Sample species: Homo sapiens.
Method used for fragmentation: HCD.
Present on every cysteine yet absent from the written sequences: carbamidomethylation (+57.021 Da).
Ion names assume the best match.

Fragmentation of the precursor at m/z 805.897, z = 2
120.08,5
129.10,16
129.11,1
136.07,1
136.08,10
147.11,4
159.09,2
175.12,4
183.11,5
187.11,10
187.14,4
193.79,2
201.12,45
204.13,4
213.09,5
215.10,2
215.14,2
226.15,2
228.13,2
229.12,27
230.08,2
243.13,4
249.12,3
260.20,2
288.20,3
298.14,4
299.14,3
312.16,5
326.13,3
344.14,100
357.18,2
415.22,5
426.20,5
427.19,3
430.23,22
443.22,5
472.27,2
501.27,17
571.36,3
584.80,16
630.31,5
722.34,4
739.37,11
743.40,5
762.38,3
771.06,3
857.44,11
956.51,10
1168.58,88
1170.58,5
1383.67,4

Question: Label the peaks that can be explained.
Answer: 147.11 is y1 +K | 204.13 is y2 +G | 430.23 is y4 +PE | 501.27 is y5 +A | 630.31 is y6 +E | 743.40 is y7 +L | 857.44 is y8 +N | 956.51 is y9 +V | 1168.58 is y11 +PD | 584.80 is y11^2+ | 229.12 is b2 +DI | 344.14 is b3 +D | 443.22 is b4 +V | 129.10 is y1-18 | 187.11 is y2-17 | 326.13 is b3-18 | 201.12 is a2 | 415.22 is a4 | 213.09 is int. PD | 215.10 is int. DV | 215.14 is int. LE-28 | 228.13 is int. NL | 243.13 is int. LE | 298.14 is int. EAP | 312.16 is int. DVP | 357.18 is int. NLE | 426.20 is int. PDVN

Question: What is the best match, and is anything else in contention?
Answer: DIDVPDVNLEAPEGK - high

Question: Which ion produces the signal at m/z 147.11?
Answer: That peak, m/z 147.11, is y1: the last residue (K), charge 1+.